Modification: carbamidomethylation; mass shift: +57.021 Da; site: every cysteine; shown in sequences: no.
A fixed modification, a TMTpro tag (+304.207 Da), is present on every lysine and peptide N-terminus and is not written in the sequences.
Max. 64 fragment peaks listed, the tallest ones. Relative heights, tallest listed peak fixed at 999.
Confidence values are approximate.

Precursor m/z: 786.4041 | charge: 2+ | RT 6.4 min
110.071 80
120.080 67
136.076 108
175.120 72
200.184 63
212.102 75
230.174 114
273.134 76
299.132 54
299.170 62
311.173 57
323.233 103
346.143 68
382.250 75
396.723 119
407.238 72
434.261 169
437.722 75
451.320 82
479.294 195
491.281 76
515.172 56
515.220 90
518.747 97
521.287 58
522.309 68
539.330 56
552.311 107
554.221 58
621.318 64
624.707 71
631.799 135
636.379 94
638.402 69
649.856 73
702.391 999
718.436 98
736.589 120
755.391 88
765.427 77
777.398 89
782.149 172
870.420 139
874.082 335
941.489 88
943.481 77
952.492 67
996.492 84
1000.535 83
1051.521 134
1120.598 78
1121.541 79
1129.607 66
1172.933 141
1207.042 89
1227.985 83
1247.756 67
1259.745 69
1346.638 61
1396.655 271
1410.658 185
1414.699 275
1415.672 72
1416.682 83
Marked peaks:
y1 +R: 175.120
y5: 539.330
y6 +Y: 702.391
y9 +FSD: 1051.521
b1 +E: 434.261
b2 +S: 521.287
b4 +FS: 755.391
b5 +D: 870.420
y5-NH3: 522.309
y10-NH3: 1121.541
prec-H2O^2+: 777.398
immonium F: 120.080
immonium Y: 136.076
Proposed sequence: ESFSDYPPLGR [near certain]
Modified residues: only the fixed ones
Formula: C65[13C]7H107N15[15N]2O22
Calculated monoisotopic mass: 1570.7952 Da
Mass error: -1.0 ppm
Share of listed intensity explained: 29%
Bonds covered: 6 of 10

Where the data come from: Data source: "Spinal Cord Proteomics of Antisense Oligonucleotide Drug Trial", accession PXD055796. This sample is of Homo sapiens origin. Recorded for this sample: run type: fraction series; material: spinal cord tissue; extract: high-pH reversed-phase peptide fraction; fraction: 62. The proteins had been digested by trypsin. Acquisition: HCD on Orbitrap Astral.